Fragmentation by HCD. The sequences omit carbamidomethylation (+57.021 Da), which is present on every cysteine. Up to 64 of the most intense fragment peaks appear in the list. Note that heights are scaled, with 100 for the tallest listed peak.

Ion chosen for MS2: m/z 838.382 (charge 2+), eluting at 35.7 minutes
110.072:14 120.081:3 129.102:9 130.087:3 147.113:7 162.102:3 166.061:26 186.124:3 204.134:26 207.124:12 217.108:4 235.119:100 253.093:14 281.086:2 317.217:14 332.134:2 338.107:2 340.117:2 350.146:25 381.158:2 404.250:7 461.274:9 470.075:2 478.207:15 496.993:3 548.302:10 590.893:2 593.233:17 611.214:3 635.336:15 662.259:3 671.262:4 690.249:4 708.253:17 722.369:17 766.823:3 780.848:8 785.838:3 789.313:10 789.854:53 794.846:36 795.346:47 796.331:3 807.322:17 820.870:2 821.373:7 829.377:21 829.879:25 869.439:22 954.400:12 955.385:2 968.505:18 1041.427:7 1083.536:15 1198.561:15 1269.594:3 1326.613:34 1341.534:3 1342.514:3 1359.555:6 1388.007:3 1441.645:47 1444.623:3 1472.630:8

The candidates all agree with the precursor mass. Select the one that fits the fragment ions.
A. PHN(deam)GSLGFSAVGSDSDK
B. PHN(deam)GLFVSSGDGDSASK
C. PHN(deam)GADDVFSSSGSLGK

Choice C (PHN(deam)GADDVFSSSGSLGK). Series b and y, matched ions: 7 for A, 7 for B and 26 for C.

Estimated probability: 0.99
What each peak is: 110.072 is imm H, 120.081 is imm F, 129.102 is y1-18, 130.087 is y1-17, 147.113 is y1, 186.124 is y2-18, 204.134 is y2, 207.124 is a2, 217.108 is b2-18, 235.119 is b2, 253.093 is int HN(deam), 317.217 is y3, 332.134 is b3-18, 350.146 is b3, 404.250 is y4, 461.274 is y5, 478.207 is b5, 548.302 is y6, 593.233 is b6, 635.336 is y7, 671.262 is b14-18^2+, 690.249 is b7-18, 708.253 is b7, 722.369 is y8, 780.848 is y16-18^2+, 789.313 is b8-18, 789.854 is y16^2+, 807.322 is b8, 829.377 is p-18^2+, 829.879 is p-17^2+, 869.439 is y9, 954.400 is b9, 968.505 is y10, 1041.427 is b10, 1083.536 is y11, 1198.561 is y12, 1269.594 is y13, 1326.613 is y14, 1341.534 is b14-18, 1342.514 is b14-17, 1359.555 is b14, 1441.645 is y15, 1472.630 is b15